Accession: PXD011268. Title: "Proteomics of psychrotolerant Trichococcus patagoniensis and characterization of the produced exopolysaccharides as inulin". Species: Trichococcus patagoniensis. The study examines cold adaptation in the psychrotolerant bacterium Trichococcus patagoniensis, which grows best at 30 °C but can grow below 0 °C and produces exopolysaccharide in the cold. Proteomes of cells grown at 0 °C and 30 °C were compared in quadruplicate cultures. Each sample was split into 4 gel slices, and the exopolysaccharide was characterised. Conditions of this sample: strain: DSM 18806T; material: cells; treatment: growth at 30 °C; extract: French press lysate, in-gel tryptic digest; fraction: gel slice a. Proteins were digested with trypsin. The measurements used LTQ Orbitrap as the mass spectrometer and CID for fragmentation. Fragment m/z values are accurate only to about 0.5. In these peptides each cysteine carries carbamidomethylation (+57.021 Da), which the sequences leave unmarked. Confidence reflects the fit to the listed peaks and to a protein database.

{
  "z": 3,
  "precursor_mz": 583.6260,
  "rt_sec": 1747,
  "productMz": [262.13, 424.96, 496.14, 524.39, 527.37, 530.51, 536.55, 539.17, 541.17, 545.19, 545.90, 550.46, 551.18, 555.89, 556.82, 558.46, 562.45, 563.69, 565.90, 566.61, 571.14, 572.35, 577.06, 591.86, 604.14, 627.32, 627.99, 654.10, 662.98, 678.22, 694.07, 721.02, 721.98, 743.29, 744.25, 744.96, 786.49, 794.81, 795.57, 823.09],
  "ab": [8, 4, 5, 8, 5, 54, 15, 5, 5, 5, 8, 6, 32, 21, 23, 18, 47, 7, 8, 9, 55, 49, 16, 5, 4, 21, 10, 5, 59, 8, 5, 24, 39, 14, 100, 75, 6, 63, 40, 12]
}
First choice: NM[Oxidation]YAAENIWHSIRK
Posterior probability: 90%
Molecular formula: C77H117N23O22S; Monoisotopic mass: 1747.8464 Da; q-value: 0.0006; Protein: Aldehyde-alcohol dehydrogenase (C8U37_1337, A0A2T5I843); Organism: Trichococcus patagoniensis; Observed mass: 1747.856 Da
Ions assigned: 744.25 -> y(12)++, 662.98 -> y(11)++, 627.32 -> y(10)++, 262.13 -> b(2), 678.22 -> b(6)-H2O, 545.90 -> y(13)+++, 496.14 -> b(4), 527.37 -> y(8)++, 591.86 -> y(9)++, 424.96 -> b(3)